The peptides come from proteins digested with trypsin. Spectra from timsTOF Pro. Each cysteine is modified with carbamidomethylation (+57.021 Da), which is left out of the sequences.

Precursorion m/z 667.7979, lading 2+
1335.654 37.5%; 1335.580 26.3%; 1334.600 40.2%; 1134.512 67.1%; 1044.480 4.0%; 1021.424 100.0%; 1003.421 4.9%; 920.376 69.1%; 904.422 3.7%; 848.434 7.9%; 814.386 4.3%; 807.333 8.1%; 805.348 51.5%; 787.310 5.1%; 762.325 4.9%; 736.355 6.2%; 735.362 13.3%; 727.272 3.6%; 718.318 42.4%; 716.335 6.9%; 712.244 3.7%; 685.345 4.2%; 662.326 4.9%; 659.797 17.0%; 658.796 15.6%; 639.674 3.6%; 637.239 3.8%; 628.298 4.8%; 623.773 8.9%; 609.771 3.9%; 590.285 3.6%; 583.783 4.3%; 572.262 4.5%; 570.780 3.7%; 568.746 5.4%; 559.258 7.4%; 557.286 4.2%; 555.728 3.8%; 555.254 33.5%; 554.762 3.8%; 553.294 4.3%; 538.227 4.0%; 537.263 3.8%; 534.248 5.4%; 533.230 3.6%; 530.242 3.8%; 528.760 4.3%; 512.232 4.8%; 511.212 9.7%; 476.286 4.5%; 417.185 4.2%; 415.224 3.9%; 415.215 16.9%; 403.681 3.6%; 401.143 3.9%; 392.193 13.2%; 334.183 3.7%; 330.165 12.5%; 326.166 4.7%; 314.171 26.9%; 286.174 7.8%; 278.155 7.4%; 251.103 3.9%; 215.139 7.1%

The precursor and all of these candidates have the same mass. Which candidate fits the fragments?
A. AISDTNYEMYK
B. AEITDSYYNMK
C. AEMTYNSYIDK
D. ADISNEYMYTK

B fits best. Ion types: b and y; matched: 0 for A, 12 for B, 1 for C and 0 for D.

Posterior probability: 99%
Fragment ions: [(1021.42, "y8+"), (920.38, "y7+"), (1134.51, "y9+"), (805.35, "y6+"), (718.32, "y5+"), (555.25, "y4+"), (314.17, "b3+"), (415.22, "b4+"), (658.80, "parent-H2O++"), (392.19, "y3+"), (330.17, "internal ITD"), (511.21, "y8++"), (286.17, "a3+"), (278.16, "y2+"), (215.14, "internal IT"), (1003.42, "y8-H2O+"), (762.33, "b7-H2O+"), (512.23, "b5-H2O+"), (538.23, "y4-NH3+"), (251.10, "internal SY"), (530.24, "b5+")]